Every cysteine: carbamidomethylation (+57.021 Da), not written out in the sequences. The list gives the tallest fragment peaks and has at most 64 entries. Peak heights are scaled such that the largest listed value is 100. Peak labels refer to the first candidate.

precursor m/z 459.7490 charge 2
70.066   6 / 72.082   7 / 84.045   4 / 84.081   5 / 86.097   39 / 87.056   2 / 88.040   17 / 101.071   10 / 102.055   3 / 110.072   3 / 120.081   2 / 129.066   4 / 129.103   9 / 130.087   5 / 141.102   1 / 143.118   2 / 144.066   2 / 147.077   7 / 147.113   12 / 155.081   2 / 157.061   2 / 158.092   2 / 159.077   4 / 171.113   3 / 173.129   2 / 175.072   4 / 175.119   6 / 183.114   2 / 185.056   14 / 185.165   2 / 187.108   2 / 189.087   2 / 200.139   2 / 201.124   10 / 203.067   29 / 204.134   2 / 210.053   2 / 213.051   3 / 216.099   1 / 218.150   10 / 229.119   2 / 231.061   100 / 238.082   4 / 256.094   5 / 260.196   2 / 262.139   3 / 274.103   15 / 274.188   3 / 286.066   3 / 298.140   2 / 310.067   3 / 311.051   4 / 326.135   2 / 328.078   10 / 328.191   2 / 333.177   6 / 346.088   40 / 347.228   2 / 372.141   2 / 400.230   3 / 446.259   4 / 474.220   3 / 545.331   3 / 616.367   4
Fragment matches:
  147.113 y1 +K
  218.150 y2 +A
  333.177 y3 +D
  446.259 y4 +I
  545.331 y5 +V
  616.367 y6 +A
  175.072 b2 +SS
  129.103 y1-H2O
  130.087 y1-NH3
  200.139 y2-H2O
  201.124 y2-NH3
  157.061 b2-H2O
  147.077 a2
  72.082 immonium V
  84.045 immonium Q-NH3
  84.081 immonium K-NH3
  86.097 immonium L/I
  88.040 immonium D
  101.071 immonium Q
Candidate: SSQAVIDAK (high)
Theoretical neutral mass: 917.4818 Da; Explained intensity: 34%; Bond coverage: 7 of 8; Protein match: DUF3810 domain-containing protein (C23H3.2, H2KYX4); Position in protein: 16-24

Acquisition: Species in the dataset: Caenorhabditis elegans and Homo sapiens. The protein sample was treated with trypsin for digestion. The peptide ions were fragmented by HCD; the mass spectrometer was Q Exactive HF.